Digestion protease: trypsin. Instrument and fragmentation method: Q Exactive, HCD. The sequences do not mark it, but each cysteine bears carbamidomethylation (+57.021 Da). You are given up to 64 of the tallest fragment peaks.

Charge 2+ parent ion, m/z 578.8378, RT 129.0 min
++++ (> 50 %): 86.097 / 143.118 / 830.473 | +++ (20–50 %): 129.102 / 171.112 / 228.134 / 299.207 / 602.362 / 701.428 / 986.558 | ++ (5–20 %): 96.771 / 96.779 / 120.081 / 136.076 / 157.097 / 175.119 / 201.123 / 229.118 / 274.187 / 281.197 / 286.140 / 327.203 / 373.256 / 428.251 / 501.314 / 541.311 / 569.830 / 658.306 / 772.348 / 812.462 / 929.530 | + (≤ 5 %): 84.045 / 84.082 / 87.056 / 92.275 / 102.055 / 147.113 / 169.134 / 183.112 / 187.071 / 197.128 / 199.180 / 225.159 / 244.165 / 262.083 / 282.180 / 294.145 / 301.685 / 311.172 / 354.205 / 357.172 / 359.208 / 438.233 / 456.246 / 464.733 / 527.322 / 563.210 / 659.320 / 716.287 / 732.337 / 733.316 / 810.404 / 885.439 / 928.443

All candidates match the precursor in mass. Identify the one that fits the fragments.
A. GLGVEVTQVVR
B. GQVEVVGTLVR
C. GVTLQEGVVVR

Candidate A. Matched fragment ions of the b and y series: 13 for A, 2 for B and 4 for C.

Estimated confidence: very high, 99%
Marked peaks: imm E-H2O 84.045, imm L/I 86.097, imm E 102.055, int GV-CO 129.102, a2+ 143.118, int GV 157.097, b2+ 171.112, y1+ 175.119, int VT-H2O 183.112, int VT 201.123, b3+ 228.134, int VE 229.118, y2+ 274.187, int GVE 286.140, a4+ 299.207, y5++ 301.685, b4+ 327.203, y3+ 373.256, a5+ 428.251, b5-H2O+ 438.233, b5+ 456.246, y4+ 501.314, parent-H2O++ 569.830, y5+ 602.362, y6+ 701.428, y7-H2O+ 812.462, y7+ 830.473, y9+ 986.558